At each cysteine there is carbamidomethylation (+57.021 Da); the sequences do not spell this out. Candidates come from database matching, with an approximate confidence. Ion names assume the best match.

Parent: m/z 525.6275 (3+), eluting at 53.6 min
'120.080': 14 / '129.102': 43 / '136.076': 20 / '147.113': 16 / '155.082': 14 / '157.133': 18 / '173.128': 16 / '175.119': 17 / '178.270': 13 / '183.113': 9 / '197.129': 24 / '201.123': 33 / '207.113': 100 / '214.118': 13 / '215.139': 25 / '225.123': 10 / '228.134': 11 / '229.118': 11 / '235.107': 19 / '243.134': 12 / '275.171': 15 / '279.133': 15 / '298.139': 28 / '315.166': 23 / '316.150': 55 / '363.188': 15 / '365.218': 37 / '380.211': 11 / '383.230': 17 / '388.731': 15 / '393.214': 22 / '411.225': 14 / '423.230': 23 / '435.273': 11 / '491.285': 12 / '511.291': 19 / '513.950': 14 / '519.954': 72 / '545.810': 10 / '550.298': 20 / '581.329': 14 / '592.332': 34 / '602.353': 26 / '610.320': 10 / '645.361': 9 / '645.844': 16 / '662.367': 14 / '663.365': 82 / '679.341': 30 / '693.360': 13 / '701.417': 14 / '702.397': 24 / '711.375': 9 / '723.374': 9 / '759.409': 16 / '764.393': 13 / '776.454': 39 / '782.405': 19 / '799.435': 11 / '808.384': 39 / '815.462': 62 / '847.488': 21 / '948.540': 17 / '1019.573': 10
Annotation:
* 663.365 = y6
* 519.954 = p-NH3+++
* 129.102 = y1-H2O
* 776.454 = y7
* 592.332 = y5
* 702.397 = y14++
* 315.166 = AAAT internal
* 847.488 = y8
* 782.405 = b8-NH3
* 948.540 = y9
* 645.844 = y13++
* 147.113 = y1
* 363.188 = y3
* 388.731 = y7++
* 581.329 = y12++
* 214.118 = AAA internal
* 491.285 = y4
* 799.435 = b8
* 545.810 = y11++
* 1019.573 = y10
* 610.320 = b6-NH3
* 645.361 = y6-H2O
* 711.375 = b7-NH3
Putative IDs:
* [Carbamyl]-KLEAAATALATKSEK, 0.75
* K[Carbamyl]LEAAATALATKSEK, 0.15
The fragments leave the site open.
Neutral mass: 1573.861 Da

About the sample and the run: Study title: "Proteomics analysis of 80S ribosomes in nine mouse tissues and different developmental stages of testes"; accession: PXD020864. Species: Mus musculus. Experimental condition: material: liver; time: adult; extract: 80S ribosome (monosome) proteins. Proteins were subjected to digestion with trypsin. The measurements used Orbitrap Fusion Lumos as the mass spectrometer and HCD for fragmentation.